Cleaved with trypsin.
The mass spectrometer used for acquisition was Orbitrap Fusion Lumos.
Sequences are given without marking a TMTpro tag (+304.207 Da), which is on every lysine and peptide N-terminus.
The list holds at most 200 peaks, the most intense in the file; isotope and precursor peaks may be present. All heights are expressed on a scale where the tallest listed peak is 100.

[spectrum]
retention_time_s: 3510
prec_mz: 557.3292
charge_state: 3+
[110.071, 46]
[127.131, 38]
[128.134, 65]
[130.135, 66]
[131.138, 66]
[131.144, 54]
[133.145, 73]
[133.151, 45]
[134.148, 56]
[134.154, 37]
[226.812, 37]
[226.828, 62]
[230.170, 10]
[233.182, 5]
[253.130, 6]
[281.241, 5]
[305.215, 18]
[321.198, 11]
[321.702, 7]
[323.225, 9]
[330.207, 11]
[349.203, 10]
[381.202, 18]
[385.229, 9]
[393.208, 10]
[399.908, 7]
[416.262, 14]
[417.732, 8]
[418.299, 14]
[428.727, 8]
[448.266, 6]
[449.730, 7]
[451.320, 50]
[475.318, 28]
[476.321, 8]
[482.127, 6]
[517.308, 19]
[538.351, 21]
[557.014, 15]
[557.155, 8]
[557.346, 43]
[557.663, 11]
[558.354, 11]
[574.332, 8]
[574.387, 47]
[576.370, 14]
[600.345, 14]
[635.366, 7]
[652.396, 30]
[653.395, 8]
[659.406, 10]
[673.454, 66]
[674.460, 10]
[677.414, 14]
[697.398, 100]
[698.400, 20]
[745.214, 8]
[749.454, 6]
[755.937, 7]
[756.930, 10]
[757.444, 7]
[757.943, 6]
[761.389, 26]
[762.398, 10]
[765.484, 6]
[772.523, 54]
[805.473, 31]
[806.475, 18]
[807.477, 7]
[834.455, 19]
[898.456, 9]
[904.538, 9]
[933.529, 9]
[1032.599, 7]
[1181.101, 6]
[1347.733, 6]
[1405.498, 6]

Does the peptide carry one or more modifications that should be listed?
Yes, it has oxidation on M8.

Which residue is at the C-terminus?
R, that is, arginine.

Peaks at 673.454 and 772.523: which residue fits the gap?
A residue mass of 99.068, that of valine (V), matches the observed gap of 99.069.

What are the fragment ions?
110.071 [H immonium], 127.131 [reporter ion], 128.134 [reporter ion], 130.135 [reporter ion], 131.138 [reporter ion], 131.144 [reporter ion], 133.145 [reporter ion], 133.151 [reporter ion], 134.148 [reporter ion], 134.154 [reporter ion], 305.215 [intact tag], 349.203 [y7-CH4SO^2], 381.202 [y7^2], 416.262 [y4], 417.732 [y8-CH4SO^2], 449.730 [y8^2], 475.318 [b2], 476.321 [b2 iso1], 517.308 [y5], 574.387 [b3], 600.345 [y6-CH4SO], 673.454 [b4], 674.460 [b4 iso1], 697.398 [y7-CH4SO], 698.400 [y7-CH4SO iso1], 761.389 [y7], 762.398 [y7 iso1], 772.523 [b5], 834.455 [y8-CH4SO], 898.456 [y8], 933.529 [y9-CH4SO], 1032.599 [y10-CH4SO]

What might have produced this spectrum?
GLVVVHPM(ox)TALGR [98%]